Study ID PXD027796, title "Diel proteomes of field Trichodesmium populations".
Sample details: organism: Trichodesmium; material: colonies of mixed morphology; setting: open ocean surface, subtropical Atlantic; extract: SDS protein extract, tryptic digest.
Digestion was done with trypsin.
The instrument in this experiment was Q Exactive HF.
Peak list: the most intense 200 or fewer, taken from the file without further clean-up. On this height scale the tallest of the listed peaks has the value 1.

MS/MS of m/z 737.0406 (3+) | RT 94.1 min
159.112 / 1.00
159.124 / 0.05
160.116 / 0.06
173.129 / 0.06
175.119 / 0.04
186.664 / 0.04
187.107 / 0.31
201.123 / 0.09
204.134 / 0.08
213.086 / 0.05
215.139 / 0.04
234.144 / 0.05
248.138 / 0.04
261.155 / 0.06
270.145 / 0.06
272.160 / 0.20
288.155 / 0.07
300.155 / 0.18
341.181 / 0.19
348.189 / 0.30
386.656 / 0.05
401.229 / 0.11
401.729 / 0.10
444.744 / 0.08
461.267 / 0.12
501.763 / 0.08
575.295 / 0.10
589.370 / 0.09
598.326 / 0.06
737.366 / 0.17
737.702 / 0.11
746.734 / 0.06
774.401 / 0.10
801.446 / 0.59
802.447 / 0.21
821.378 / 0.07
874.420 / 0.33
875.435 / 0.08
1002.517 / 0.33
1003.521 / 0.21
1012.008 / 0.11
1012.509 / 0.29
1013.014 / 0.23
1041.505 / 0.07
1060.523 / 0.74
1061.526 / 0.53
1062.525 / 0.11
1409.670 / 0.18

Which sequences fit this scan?
#1 SVTVLRSDSDFGGSPDKISGGK [99%]

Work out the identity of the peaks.
159.112 (a2), 160.116 (a2 13C), 173.129 (int(VT-CO)), 187.107 (b2), 201.123 (int(VT)), 204.134 (y2), 213.086 (int(PD)), 261.155 (y3), 270.145 (b3-H2O), 288.155 (b3), 341.181 (int(PDK)), 348.189 (y4), 401.229 (y8++), 401.729 (y8++ 13C), 444.744 (y9++), 461.267 (y5), 501.763 (y11++), 575.295 (y12++), 589.370 (y6), 801.446 (y8), 802.447 (y8 13C), 1002.517 (y11), 1003.521 (y11 13C), 1012.008 (y20++), 1060.523 (b10), 1061.526 (b10 13C), 1062.525 (b10 13C2)

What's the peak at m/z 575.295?
At m/z 575.295 the ion is y12++, which denotes the last 12 residues (FGGSPDKISGGK), charge 2+.

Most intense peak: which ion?
Ion: a2. m/z: 159.112. Corresponds to the first 2 residues (SV), charge 1+, minus CO.